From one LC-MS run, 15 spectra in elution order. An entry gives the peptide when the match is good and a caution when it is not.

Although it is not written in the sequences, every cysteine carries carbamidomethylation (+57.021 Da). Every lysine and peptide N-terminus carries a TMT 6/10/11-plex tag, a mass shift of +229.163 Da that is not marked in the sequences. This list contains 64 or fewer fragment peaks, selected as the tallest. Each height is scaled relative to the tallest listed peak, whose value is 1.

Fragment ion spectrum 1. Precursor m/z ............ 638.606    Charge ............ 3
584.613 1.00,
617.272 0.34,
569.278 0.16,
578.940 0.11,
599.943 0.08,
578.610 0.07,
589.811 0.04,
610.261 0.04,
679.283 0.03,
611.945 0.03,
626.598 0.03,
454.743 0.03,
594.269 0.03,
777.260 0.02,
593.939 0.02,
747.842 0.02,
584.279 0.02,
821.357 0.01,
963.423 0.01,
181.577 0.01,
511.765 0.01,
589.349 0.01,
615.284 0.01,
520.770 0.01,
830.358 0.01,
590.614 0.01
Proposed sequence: SSSNFRNDS[Phospho]SSNM[Oxidation]R, 80% / SSSNFRNDSSS[Phospho]NM[Oxidation]R, 5%
Localization is not certain.
Measured neutral mass: 1912.796 Da
Peak assignments (top candidate):
610.261,y5
777.260,y6
454.743,b6^2+
511.765,b7^2+
569.278,b8^2+
679.283,y6-H3PO4
747.842,b12-H3PO4^2+
821.357,b13-H3PO4^2+
617.272,p-CH4SO^3+

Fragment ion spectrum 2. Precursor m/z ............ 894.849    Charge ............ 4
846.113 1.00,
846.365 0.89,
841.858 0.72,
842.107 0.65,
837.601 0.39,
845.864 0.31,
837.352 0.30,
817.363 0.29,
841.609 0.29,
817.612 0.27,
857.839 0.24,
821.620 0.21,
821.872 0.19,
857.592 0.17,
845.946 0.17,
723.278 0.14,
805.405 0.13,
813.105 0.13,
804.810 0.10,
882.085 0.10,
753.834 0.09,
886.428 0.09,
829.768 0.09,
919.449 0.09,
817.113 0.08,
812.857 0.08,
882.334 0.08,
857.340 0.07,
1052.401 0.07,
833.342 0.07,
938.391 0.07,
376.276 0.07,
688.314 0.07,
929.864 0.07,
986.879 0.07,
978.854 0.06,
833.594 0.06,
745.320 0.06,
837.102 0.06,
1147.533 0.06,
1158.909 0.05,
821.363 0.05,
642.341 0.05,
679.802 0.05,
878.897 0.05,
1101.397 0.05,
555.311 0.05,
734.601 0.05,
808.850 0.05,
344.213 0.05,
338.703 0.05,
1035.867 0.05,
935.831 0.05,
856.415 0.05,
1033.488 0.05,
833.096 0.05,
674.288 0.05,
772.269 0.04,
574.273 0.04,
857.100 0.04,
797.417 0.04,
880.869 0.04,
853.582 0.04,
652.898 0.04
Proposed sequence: NPNSYNNNNNMNSYYS[Phospho]HNS[Phospho]S[Phospho]DYHK, 50% / NPNSYNNNNNMNSYYS[Phospho]HNSS[Phospho]DY[Phospho]HK, 10% / NPNSYNNNNNMNSYYSHNS[Phospho]S[Phospho]DY[Phospho]HK, 10% / NPNSYNNNNNMNSYYS[Phospho]HNS[Phospho]SDY[Phospho]HK, 10%
Localization is not certain.
Measured neutral mass: 3575.367 Da
Peak assignments (top candidate):
376.276,y1
338.703,y3^2+
772.269,y9^2+
652.898,y12^3+
1035.867,y13^2+
1101.397,y14^2+
344.213,b1
555.311,b3
642.341,b4
805.405,b5
919.449,b6
1033.488,b7
1147.533,b8
723.278,y9-H3PO4^2+
804.810,y10-H3PO4^2+
929.864,y12-H3PO4^2+
986.879,y13-H3PO4^2+
1052.401,y14-H3PO4^2+

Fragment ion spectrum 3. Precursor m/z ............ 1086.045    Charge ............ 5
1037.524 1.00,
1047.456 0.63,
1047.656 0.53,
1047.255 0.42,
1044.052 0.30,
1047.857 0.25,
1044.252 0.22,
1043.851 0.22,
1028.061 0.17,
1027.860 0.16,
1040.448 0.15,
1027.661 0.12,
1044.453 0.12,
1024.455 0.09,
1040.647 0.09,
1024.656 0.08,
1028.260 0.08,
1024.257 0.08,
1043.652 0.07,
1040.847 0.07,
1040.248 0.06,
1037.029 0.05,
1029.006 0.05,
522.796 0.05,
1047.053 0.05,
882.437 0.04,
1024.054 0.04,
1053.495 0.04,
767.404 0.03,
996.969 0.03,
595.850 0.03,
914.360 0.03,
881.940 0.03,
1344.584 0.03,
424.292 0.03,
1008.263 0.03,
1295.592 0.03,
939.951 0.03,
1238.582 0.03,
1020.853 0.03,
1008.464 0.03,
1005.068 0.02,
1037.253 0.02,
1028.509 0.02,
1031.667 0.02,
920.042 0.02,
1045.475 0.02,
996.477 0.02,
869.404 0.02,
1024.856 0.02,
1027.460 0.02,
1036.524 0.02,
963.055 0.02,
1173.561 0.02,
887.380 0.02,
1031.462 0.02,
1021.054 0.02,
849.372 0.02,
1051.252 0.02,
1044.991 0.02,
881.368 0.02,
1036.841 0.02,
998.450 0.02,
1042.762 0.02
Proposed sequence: KNNNDS[Phospho]NLS[Phospho]NDEEEHS[Phospho]VDDEGS[Phospho]INNDNDNNDNNDNKK, 40%
Measured neutral mass: 5425.189 Da
Peak assignments:
424.292,y3^2+
595.850,y6^2+
767.404,y9^2+
881.940,y11^2+
996.477,y13^2+
1053.495,y14^2+
522.796,b5^2+
1044.991,y14-NH3^2+
882.437,y11^2+ M+1
996.969,y13^2+ M+1

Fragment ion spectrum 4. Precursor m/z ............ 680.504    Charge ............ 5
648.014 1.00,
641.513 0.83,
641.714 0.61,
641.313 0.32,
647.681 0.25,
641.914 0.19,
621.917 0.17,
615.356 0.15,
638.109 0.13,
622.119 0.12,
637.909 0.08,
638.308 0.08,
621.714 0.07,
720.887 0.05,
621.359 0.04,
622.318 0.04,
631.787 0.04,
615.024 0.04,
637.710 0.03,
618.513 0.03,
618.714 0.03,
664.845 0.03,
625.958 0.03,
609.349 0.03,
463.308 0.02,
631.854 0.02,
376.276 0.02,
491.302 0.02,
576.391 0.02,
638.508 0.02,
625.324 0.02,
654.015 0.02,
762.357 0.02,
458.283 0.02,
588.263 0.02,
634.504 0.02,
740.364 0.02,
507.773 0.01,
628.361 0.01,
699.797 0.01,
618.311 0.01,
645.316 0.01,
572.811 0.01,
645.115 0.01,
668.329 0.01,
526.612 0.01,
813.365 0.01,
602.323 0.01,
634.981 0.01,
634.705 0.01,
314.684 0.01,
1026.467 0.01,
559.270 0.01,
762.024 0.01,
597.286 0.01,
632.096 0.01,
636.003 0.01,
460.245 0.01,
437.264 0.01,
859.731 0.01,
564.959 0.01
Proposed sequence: DISLSRNENS[Phospho]IHNIS[Phospho]ENS[Phospho]YQHDK, 60% / DIS[Phospho]LSRNENSIHNIS[Phospho]ENS[Phospho]YQHDK, 15% / DISLS[Phospho]RNENSIHNIS[Phospho]ENS[Phospho]YQHDK, 10%
Localization is not certain.
Measured neutral mass: 3397.484 Da
Peak assignments (top candidate):
376.276,y1
491.302,y2
628.361,y3
314.684,y3^2+
460.245,y5^2+
458.283,b2
572.811,b8^2+
559.270,b12^3+
597.286,b13^3+
634.981,b14^3+
699.797,y9-H3PO4^2+
813.365,y11-H3PO4^2+
720.887,b11-H3PO4^2+
1026.467,b15-H2O^2+

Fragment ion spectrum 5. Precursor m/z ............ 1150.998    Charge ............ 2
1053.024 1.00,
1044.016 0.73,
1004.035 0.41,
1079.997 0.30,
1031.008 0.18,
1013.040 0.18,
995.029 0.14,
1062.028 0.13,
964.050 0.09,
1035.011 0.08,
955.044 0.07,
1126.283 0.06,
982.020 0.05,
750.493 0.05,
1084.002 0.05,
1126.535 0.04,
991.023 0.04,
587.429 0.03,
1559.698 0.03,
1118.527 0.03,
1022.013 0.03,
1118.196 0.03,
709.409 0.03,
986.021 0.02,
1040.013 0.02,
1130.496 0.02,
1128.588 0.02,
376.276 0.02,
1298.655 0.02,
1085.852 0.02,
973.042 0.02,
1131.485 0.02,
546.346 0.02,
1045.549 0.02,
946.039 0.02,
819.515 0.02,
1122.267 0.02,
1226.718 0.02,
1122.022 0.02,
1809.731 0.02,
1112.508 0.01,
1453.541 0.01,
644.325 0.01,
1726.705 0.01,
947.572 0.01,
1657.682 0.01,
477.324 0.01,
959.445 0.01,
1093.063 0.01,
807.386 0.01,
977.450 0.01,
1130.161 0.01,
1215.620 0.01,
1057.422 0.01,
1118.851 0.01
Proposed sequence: KYS[Phospho]QT[Phospho]ST[Phospho]YS[Phospho]TK, 60% / KYS[Phospho]QT[Phospho]S[Phospho]TYS[Phospho]TK, 15% / KYS[Phospho]QTS[Phospho]T[Phospho]YS[Phospho]TK, 15%
Localization is not certain.
Measured neutral mass: 2299.981 Da
Peak assignments (top candidate):
376.276,y1
477.324,y2
644.325,y3
807.386,y4
587.429,b1
750.493,b2
1045.549,b4
1657.682,b8
546.346,y3-H3PO4
709.409,y4-H3PO4
977.450,y6-H3PO4
1057.422,y6-H2O
819.515,b3-H3PO4
947.572,b4-H3PO4
1128.588,b5-H3PO4
1215.620,b6-H3PO4
1559.698,b8-H3PO4
1726.705,b9-H3PO4

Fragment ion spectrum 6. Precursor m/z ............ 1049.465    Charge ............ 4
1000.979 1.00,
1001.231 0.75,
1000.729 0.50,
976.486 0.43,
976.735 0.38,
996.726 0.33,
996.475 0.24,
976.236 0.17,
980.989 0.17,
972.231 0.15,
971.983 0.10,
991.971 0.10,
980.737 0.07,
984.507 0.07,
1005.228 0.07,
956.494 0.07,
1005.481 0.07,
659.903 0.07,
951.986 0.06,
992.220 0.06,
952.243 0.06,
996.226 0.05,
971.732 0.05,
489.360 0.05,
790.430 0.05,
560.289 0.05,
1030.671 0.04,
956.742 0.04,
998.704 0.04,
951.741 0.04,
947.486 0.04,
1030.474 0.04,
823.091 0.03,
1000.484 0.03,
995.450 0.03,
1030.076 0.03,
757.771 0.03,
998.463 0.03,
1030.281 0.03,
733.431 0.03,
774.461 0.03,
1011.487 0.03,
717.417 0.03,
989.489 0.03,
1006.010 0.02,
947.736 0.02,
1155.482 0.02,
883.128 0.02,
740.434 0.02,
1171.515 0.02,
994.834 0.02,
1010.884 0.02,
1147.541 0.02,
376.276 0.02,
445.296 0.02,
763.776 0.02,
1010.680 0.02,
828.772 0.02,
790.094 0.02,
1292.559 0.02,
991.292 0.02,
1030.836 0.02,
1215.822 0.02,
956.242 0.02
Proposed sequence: SQDS[Phospho]Y[Phospho]ENHTYDKS[Phospho]NNS[Phospho]IDLKDEDIK, 20% / SQDS[Phospho]YENHT[Phospho]YDKS[Phospho]NNS[Phospho]IDLKDEDIK, 20% / SQDS[Phospho]Y[Phospho]ENHT[Phospho]YDKSNNS[Phospho]IDLKDEDIK, 5% / SQDSY[Phospho]ENHT[Phospho]YDKS[Phospho]NNS[Phospho]IDLKDEDIK, 5%
Localization is not certain.
Measured neutral mass: 4193.831 Da
Peak assignments (top candidate):
376.276,y1
489.360,y2
733.431,y4
659.903,y7^2+
717.417,y8^2+
560.289,b3
1006.010,y13-H3PO4^2+

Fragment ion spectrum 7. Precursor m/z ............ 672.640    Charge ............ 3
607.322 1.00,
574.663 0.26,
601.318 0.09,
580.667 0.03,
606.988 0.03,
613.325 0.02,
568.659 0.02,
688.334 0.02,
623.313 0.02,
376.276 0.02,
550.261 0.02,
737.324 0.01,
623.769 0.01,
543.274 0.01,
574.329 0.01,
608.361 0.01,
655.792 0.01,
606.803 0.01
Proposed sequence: YLS[Phospho]SNS[Phospho]RLYS[Phospho]K, 35% / YLS[Phospho]S[Phospho]NSRLYS[Phospho]K, 35% / Y[Phospho]LSS[Phospho]NSRLYS[Phospho]K, 10% / Y[Phospho]LSSNS[Phospho]RLYS[Phospho]K, 5%
Localization is not certain.
Measured neutral mass: 2014.898 Da
Peak assignments (top candidate):
376.276,y1
543.274,y2
655.792,b8^2+
737.324,b9^2+
608.361,y3-H3PO4
688.334,y3-H2O
623.313,y8-H3PO4^2+
550.261,b7-H3PO4^2+
606.803,b8-H3PO4^2+

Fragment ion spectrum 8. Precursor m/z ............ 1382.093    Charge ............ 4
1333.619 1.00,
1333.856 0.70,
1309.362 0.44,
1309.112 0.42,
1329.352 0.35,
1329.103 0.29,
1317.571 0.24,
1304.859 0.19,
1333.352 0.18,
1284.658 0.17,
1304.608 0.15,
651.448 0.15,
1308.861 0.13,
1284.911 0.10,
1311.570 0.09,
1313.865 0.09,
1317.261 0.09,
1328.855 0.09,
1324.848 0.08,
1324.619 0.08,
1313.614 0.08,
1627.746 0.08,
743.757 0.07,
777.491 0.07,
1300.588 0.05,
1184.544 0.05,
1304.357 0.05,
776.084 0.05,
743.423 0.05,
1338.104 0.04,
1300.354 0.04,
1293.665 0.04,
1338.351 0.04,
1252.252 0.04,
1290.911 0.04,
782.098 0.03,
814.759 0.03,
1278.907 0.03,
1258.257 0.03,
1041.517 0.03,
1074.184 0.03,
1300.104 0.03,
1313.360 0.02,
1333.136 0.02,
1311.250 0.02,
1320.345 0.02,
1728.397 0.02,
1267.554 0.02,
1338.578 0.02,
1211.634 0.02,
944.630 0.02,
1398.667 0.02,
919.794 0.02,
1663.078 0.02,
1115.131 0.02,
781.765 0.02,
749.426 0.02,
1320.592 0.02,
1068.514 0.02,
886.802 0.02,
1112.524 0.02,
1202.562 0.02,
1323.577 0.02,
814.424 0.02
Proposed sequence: DGNIYYNDTINDS[Phospho]S[Phospho]NDDYGEDEADDGYNS[Phospho]RDHDKPNKK, 50% / DGNIYYNDTINDSS[Phospho]NDDYGEDEADDGY[Phospho]NS[Phospho]RDHDKPNKK, 5% / DGNIYYNDTINDSS[Phospho]NDDY[Phospho]GEDEADDGYNS[Phospho]RDHDKPNKK, 5% / DGNIYYNDTINDS[Phospho]SNDDYGEDEADDGY[Phospho]NS[Phospho]RDHDKPNKK, 5%
Localization is not certain.
Measured neutral mass: 5524.343 Da
Peak assignments (top candidate):
944.630,y4
651.448,y5^2+
777.491,y7^2+
776.084,y13^3+
814.424,y14^3+
1074.184,y21^3+
1112.524,y22^3+
1184.544,b8
1398.667,b10
1627.746,b12
814.759,y14^3+ M+1

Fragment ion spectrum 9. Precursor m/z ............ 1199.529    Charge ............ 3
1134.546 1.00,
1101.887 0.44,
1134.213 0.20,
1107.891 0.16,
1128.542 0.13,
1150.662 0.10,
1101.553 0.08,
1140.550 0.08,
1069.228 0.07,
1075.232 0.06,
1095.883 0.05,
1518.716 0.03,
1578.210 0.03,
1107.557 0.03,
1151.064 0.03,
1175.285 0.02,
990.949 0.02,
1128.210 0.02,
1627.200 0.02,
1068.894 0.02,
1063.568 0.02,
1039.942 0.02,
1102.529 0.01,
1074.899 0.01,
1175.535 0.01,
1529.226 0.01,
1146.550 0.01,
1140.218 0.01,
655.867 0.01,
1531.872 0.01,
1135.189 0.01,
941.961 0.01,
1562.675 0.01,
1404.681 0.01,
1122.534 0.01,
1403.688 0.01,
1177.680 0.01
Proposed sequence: DYS[Phospho]KEEIDMQES[Phospho]DIS[Phospho]KNS[Phospho]NK, 40% / DY[Phospho]SKEEIDMQES[Phospho]DIS[Phospho]KNS[Phospho]NK, 15%
Localization is not certain.
Measured neutral mass: 3595.565 Da
Peak assignments (top candidate):
1039.942,y12^2+
1403.688,b7
1518.716,b8
655.867,y7-H3PO4^2+
990.949,y12-H3PO4^2+
1063.568,b5-H3PO4
1404.681,b7 M+1

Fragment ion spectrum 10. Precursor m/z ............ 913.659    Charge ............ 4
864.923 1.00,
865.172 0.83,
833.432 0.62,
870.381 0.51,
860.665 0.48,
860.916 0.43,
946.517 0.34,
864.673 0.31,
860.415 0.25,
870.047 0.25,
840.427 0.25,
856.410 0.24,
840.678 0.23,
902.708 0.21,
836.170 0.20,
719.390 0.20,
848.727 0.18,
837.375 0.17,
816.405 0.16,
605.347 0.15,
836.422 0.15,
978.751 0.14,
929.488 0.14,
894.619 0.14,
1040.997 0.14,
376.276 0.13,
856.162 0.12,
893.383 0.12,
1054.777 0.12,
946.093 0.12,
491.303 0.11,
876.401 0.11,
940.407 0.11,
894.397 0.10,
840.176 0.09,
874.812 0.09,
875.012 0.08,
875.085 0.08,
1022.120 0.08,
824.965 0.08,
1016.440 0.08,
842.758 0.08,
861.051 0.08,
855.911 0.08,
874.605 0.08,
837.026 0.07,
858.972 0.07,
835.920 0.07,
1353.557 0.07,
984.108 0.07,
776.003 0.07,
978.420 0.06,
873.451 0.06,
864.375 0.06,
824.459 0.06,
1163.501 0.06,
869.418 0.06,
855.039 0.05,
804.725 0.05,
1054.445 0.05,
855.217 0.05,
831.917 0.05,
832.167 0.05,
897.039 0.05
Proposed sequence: VQEY[Phospho]ILYRRNTS[Phospho]S[Phospho]VM[Oxidation]S[Phospho]NVINNNDK, 40% / VQEYILYRRNT[Phospho]S[Phospho]S[Phospho]VM[Oxidation]S[Phospho]NVINNNDK, 20%
Localization is not certain.
Measured neutral mass: 3650.607 Da
Peak assignments (top candidate):
376.276,y1
491.303,y2
605.347,y3
719.390,y4
833.432,y5
946.517,y6
873.451,b11^2+
1163.501,b15^2+
776.003,b15^3+
1353.557,b18^2+
902.708,b18^3+
940.407,b19^3+
978.420,b20^3+
1016.440,b21^3+
1054.445,b22^3+
816.405,y5-NH3
929.488,y6-NH3
1040.997,b14-H3PO4^2+
978.751,b20^3+ M+1
1054.777,b22^3+ M+1

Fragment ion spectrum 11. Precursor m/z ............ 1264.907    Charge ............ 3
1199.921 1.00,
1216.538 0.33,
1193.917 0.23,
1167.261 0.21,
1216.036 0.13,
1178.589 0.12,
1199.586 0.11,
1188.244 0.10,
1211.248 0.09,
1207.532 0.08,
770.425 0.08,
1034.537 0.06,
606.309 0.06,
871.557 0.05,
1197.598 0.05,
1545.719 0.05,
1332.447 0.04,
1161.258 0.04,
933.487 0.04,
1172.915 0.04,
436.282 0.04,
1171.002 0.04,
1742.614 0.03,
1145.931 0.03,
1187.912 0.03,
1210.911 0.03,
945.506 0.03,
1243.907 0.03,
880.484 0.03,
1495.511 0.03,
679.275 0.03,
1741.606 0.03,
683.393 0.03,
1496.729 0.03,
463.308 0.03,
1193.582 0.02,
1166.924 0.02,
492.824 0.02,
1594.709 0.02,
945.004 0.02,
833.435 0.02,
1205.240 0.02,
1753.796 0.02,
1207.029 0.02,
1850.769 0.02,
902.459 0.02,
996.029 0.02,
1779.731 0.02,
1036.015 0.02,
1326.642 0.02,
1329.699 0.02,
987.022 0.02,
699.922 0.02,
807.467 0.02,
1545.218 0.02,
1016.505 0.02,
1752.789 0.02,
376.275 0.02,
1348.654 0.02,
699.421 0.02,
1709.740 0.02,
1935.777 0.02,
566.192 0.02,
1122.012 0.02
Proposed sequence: NFDNLS[Phospho]NS[Phospho]NS[Phospho]QITEM[Oxidation]TNEQGVIPLREK, 45% / NFDNLS[Phospho]NS[Phospho]NSQIT[Phospho]EM[Oxidation]TNEQGVIPLREK, 25% / NFDNLS[Phospho]NSNS[Phospho]QIT[Phospho]EM[Oxidation]TNEQGVIPLREK, 15%
Localization is not certain.
Measured neutral mass: 3791.699 Da
Peak assignments (top candidate):
376.275,y1
871.557,y5
436.282,y5^2+
492.824,y6^2+
699.421,y10^2+
880.484,y13^2+
945.004,y14^2+
606.309,b3
833.435,b5
987.022,y15-NH3^2+
1545.218,y24-H3PO4^2+
902.459,b6-H3PO4
1016.505,b7-H3PO4
1935.777,b14-H3PO4
699.922,y10^2+ M+1
945.506,y14^2+ M+1
1545.719,y24-H3PO4^2+ M+1

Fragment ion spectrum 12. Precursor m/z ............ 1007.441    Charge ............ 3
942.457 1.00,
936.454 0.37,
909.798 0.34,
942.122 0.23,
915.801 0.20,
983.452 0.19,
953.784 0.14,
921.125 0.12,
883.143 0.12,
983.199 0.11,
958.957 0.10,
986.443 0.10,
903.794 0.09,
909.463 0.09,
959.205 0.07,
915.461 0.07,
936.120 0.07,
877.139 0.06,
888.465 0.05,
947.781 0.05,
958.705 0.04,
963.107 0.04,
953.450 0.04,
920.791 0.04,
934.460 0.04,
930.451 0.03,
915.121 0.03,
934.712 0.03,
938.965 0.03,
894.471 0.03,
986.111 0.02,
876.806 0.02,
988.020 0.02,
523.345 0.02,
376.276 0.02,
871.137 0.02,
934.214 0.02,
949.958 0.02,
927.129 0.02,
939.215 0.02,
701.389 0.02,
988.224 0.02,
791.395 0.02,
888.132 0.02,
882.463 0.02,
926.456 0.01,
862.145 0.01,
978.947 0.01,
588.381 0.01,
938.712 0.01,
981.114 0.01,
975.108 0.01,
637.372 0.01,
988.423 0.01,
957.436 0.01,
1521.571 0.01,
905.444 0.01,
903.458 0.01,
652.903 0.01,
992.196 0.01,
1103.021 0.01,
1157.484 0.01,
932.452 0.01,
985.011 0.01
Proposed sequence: M[Oxidation]REENS[Phospho]S[Phospho]NS[Phospho]VEIIRLS[Phospho]SFK, 35% / M[Oxidation]REENS[Phospho]S[Phospho]NS[Phospho]VEIIRLSS[Phospho]FK, 30% / M[Oxidation]REENS[Phospho]S[Phospho]NSVEIIRLS[Phospho]S[Phospho]FK, 5%
Localization is not certain.
Measured neutral mass: 3019.301 Da
Peak assignments (top candidate):
376.276,y1
523.345,y2
701.389,y9^2+
791.395,b4
905.444,b5
1521.571,b10-H3PO4
986.111,p-CH4SO^3+

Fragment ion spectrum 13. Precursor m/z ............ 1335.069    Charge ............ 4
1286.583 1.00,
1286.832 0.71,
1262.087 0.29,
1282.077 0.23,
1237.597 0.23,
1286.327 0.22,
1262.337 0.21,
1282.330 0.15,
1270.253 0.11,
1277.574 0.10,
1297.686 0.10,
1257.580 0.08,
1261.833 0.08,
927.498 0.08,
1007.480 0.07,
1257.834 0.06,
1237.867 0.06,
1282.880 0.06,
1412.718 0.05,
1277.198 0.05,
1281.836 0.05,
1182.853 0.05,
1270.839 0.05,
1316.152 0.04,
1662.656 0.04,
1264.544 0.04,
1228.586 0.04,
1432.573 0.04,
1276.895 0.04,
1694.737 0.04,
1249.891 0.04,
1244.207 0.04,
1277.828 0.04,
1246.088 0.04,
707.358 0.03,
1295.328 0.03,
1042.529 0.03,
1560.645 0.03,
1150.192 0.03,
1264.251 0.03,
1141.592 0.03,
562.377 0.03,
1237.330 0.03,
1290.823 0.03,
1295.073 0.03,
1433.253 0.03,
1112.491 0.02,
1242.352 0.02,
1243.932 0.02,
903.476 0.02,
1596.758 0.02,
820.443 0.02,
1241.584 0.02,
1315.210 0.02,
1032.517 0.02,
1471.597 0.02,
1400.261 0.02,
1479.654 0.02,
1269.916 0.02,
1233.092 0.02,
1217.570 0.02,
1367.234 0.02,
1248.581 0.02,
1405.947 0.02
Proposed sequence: FNTDLT[Phospho]ES[Phospho]DM[Oxidation]DEVDEDEKDEKT[Phospho]IS[Phospho]DDGVVDSYDVSK, 85%
Monoisotopic mass: 5336.2394 Da
Measured neutral mass: 5336.247 Da
Order taken from the database: F1-D4, T6-I23, G27-V28, S31-D33, V34-K36
Peak assignments:
562.377,y3
927.498,y6
1042.529,y7
1141.592,y8
1297.686,y10
1412.718,y11
1694.737,y13
707.358,b4
820.443,b5
1270.839,b24^3+
1432.573,b29^3+
1596.758,y13-H3PO4
1286.583,y18-H2O^2+
903.476,b6-H3PO4
1032.517,b7-H3PO4
1112.491,b7-H2O

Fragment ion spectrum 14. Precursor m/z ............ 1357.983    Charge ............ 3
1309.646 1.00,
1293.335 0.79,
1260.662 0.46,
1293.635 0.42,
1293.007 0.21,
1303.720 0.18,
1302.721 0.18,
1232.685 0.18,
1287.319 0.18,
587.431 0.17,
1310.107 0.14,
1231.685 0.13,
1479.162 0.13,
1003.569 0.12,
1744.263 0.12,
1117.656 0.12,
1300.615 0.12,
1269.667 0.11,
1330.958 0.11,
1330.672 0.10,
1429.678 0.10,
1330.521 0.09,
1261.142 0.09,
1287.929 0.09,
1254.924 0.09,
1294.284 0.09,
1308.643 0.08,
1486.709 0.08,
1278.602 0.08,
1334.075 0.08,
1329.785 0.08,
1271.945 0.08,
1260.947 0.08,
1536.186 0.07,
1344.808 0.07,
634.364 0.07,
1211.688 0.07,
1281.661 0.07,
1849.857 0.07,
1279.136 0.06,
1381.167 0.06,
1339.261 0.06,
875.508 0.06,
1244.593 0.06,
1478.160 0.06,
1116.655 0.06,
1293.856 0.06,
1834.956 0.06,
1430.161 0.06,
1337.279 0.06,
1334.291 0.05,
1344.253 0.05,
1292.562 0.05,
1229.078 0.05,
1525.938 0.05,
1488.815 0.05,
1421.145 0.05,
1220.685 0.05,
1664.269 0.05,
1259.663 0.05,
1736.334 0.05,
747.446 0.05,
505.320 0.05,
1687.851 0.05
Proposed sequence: KPLS[Phospho]IEESFENS[Phospho]EESEESVADIQQLEEK isolated at M+1, 15% / KPLSIEES[Phospho]FENS[Phospho]EESEESVADIQQLEEK isolated at M+1, 15% / KPLS[Phospho]IEESFENSEES[Phospho]EESVADIQQLEEK isolated at M+1, 15% / KPLSIEESFENS[Phospho]EES[Phospho]EESVADIQQLEEK isolated at M+1, 15%
Localization is not certain.
Measured neutral mass: 4070.927 Da (M+1 peak)
Peak assignments (top candidate):
505.320,y2
634.364,y3
747.446,y4
875.508,y5
1003.569,y6
1116.655,y7
1231.685,y8
1302.721,y9
1488.815,y11
587.431,b1
1478.160,b21^2+
1117.656,y7 M+1
1232.685,y8 M+1
1303.720,y9 M+1

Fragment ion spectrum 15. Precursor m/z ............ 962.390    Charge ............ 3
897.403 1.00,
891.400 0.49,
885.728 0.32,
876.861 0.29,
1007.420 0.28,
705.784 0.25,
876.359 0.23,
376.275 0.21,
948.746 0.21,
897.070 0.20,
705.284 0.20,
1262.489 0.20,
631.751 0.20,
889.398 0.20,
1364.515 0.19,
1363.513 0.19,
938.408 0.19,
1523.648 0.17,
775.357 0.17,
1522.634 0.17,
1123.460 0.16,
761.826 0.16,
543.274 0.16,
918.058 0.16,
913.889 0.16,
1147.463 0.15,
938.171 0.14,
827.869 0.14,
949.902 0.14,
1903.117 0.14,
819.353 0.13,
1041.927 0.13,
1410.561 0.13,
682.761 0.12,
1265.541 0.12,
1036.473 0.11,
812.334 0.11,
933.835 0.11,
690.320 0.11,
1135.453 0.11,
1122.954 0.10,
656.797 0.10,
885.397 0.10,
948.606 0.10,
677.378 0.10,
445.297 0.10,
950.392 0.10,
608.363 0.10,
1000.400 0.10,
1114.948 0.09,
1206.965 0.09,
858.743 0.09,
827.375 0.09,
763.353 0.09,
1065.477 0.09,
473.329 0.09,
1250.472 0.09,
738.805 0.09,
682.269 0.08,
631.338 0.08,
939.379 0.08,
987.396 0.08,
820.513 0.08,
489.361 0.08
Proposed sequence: HTYS[Phospho]SDFDFINDFNS[Phospho]YS[Phospho]K, 40% / HTYSS[Phospho]DFDFINDFNS[Phospho]YS[Phospho]K, 35% / HTY[Phospho]SSDFDFINDFNS[Phospho]YS[Phospho]K, 15%
Localization is not certain.
Measured neutral mass: 2884.148 Da
Peak assignments (top candidate):
376.275,y1
543.274,y2
1363.513,y8
682.269,y8^2+
738.805,y9^2+
812.334,y10^2+
631.338,b3
1000.400,b6
1147.463,b7
1262.489,b8
631.751,b8^2+
705.284,b9^2+
1522.634,b10
761.826,b10^2+
876.359,b12^2+
949.902,b13^2+
445.297,y2-H3PO4
608.363,y3-H3PO4
775.357,y4-H3PO4
889.398,y5-H3PO4
1036.473,y6-H3PO4
1265.541,y8-H3PO4
763.353,y10-H3PO4^2+
827.375,b12-H3PO4^2+
1122.954,b16-H3PO4^2+
705.784,b9^2+ M+1
876.861,b12^2+ M+1
1123.460,b16-H3PO4^2+ M+1
1364.515,y8 M+1
1523.648,b10 M+1

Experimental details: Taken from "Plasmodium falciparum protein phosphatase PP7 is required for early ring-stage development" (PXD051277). Species of origin: Plasmodium falciparum 3D7. The sample: strain: 3D7 DiCre PP7-HA:loxP; material: schizonts (saponin-lysed parasite pellet); medium: RPMI 1640 with Albumax II in human erythrocytes; extract: SMOAC phosphopeptide enrichment, basic reversed-phase fractionation; tmt channels: vehicle (DMSO) vs rapamycin-induced PP7 disruption, 5 each; fraction: fraction 4. Proteins were proteolysed with trypsin. Mass spectrometer Orbitrap Eclipse, fragmentation CID.